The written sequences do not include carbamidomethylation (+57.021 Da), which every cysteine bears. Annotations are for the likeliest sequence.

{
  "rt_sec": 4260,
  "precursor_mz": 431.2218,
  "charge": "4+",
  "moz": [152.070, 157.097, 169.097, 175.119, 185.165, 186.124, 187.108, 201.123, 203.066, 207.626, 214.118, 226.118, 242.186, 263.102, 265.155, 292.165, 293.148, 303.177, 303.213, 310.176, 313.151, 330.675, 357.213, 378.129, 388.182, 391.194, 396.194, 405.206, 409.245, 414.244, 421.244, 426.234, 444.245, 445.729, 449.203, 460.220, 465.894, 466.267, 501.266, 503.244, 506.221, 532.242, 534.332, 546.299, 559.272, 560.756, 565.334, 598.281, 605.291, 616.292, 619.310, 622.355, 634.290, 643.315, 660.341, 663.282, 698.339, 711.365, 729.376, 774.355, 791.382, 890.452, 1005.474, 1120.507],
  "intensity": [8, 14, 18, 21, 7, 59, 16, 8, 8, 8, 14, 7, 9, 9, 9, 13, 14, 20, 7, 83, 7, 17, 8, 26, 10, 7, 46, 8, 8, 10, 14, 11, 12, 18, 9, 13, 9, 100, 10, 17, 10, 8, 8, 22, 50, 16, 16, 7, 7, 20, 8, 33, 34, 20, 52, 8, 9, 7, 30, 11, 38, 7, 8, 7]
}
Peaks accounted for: [(186.124, "a2+"), (207.626, "y3-NH3++"), (214.118, "b2+"), (242.186, "internal-LK"), (263.102, "internal-FD"), (303.213, "y2+"), (310.176, "b3-NH3+"), (330.675, "y5++"), (378.129, "internal-FDD"), (396.194, "y6++"), (414.244, "y3-NH3+"), (445.729, "y7++"), (465.894, "y11+++"), (503.244, "y8++"), (506.221, "internal-KFDD"), (546.299, "y4+"), (560.756, "y9++"), (634.290, "y10++"), (643.315, "y5-NH3+"), (660.341, "y5+"), (698.339, "y11++"), (774.355, "y6-NH3+"), (791.382, "y6+"), (890.452, "y7+"), (1005.474, "y8+"), (1120.507, "y9+")]
Peptide: NVLKFDDVMNDQRK (prob. 0.99)
PTMs: none; Elemental formula: C73H120N22O24S; Calculated monoisotopic mass: 1720.8567 Da; Cleavages seen: 10 of 13; Protein: Protein translocase subunit SecA 1 (secA1, Q5LWK0); Protein positions: 639-652
Further peaks fit a co-eluting peptide: SDKIDLGVGVYK, charge 3, m/z 431.91; its peaks: b2+ 203.066, y3+ 409.245, b4+ 444.245, y4+ 466.267, b5+ 559.272, y5+ 565.334, y6+ 622.355, b7+ 729.376

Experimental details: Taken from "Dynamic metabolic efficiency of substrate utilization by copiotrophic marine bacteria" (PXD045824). Species listed for the study: Alteromonas macleodii and Ruegeria pomeroyi DSS-3. Conditions of this sample: strain: DSS-3; material: cells; medium: glucose + acetate. Digestion was done with trypsin. These spectra were measured on Orbitrap Fusion.